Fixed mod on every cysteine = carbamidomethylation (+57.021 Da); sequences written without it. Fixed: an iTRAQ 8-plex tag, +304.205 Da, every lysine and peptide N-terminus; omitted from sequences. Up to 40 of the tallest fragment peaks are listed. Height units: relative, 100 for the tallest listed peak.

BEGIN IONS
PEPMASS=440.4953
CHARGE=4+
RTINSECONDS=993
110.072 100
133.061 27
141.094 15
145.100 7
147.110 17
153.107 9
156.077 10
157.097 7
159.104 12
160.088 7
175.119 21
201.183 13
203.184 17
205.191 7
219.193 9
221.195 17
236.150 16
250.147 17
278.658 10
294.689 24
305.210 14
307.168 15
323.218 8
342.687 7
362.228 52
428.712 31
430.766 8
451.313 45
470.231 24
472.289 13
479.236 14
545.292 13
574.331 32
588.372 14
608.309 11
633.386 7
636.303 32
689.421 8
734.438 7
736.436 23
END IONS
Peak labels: 110.072 [imm(H)], 250.147 [b_2++], 278.658 [b_3++], 294.689 [y_2++], 305.210 [tag ion], 307.168 [b_4++], 342.687 [b_5++], 362.228 [b_1], 428.712 [b_7++], 451.313 [y_1], 470.231 [b_8-H2O++], 479.236 [b_8++], 588.372 [y_2], 689.421 [y_3]
Top candidate: GHGGAGDTLTHK (confidence 99%)
Elemental formula: C61[13C]14H123N23[15N]2O23
Error: -6.4 ppm
Matched intensity: 50%
Backbone bonds with an ion: 10 of 11
Measured neutral mass: 1757.952 Da
Residues the ladder does not order: G6-D7

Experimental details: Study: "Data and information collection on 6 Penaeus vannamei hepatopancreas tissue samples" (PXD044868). Taxon: Penaeus vannamei. Experimental condition: material: hepatopancreas; treatment: white spot syndrome virus infection; time: 12 h post infection. The peptides come from proteins digested with trypsin. What were the spectra measured on? Q Exactive HF.